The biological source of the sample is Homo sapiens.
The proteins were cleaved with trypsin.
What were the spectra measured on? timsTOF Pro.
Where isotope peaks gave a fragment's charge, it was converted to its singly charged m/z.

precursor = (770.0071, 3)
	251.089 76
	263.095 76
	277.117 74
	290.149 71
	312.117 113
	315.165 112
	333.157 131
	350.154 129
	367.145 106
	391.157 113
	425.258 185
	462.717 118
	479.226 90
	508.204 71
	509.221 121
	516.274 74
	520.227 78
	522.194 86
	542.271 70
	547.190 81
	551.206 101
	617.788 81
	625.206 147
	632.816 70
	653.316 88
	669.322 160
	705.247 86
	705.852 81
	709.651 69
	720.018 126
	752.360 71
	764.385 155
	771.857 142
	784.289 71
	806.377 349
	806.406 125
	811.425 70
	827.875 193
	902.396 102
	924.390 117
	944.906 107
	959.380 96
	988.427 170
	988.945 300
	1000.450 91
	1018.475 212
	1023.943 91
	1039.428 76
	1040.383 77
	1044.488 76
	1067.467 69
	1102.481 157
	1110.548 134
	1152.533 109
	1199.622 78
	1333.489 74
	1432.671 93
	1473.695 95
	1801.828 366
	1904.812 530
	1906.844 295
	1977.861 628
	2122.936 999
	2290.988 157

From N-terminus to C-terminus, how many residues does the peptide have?
Number of residues: 20.

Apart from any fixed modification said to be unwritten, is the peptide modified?
Nope.

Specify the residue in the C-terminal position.
R = arginine.

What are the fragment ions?
y3 +HLR = 425.258, y5 +ED = 669.322, y6 +H = 806.377, y12++ = 705.852, y14++ +DE = 827.875, y15 +F = 1801.828, y16 +C = 1904.812, y17++ +A = 988.427, y18 +F = 2122.936, b3 +NAF = 333.157, b19++ = 1067.467, y11-NH3++ = 632.816, internal AFA = 290.149

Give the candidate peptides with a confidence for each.
1. NAFACFDEEASGFIHEDHLR, probability 0.99

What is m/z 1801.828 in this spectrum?
Ion: y15. m/z: 1801.828. Corresponds to the last 15 residues (FDEEASGFIHEDHLR), charge 1+.